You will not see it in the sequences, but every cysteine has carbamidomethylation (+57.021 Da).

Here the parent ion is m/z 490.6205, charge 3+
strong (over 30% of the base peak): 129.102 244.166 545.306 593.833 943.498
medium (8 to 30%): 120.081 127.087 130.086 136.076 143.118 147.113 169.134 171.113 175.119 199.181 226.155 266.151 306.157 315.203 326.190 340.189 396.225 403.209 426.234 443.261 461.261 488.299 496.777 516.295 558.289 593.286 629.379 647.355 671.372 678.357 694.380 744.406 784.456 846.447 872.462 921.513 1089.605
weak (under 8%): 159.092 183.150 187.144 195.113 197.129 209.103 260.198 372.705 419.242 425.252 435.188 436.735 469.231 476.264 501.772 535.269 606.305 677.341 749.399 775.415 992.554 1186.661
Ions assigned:
m/z 147.113: y(1)
m/z 244.166: y(2)
m/z 315.203: y(3)
m/z 443.261: y(4)
m/z 558.289: y(5)
m/z 671.372: y(6)
m/z 784.456: y(7)
m/z 921.513: y(8)
m/z 461.261: y(8)++
m/z 992.554: y(9)
m/z 496.777: y(9)++
m/z 1089.605: y(10)
m/z 545.306: y(10)++
m/z 1186.661: y(11)
m/z 593.833: y(11)++
m/z 396.225: y(11)+++
m/z 171.113: b(2)
m/z 129.102: y(1)-H2O
m/z 130.086: y(1)-NH3
m/z 226.155: y(2)-H2O
m/z 425.252: y(4)-H2O
m/z 426.234: y(4)-NH3
m/z 143.118: a(2)
m/z 195.113: int PP
m/z 209.103: int AH
m/z 266.151: int PPA
m/z 306.157: int PAH
m/z 403.209: int PPAH
m/z 419.242: int PAHI
m/z 516.295: int PPAHI
m/z 629.379: int PPAHIL
m/z 647.355: int PAHILD
Ranked matches:
1. LGIPPAHILDQAPK: 99%
PTMs: none; Formula: C68H112N18O18; Monoisotopic mass: 1468.8402 Da; Intensity explained: 64%; From protein: Dual specificity tyrosine-phosphorylation-regulated kinase 1A (DYRK1A, Q13627); Residues: 377-390; Stretches of unproven order: L1-G2

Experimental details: Sample source (organism): Homo sapiens. Sample conditions: clinical group: histologically normal; time: adult; material: CD4+ T cells; extract: basic reversed-phase peptide fractionation; method: basic reversed-phase fractionation, LTQ Orbitrap Elite; fraction: 13. The technique used to fragment the peptides was HCD.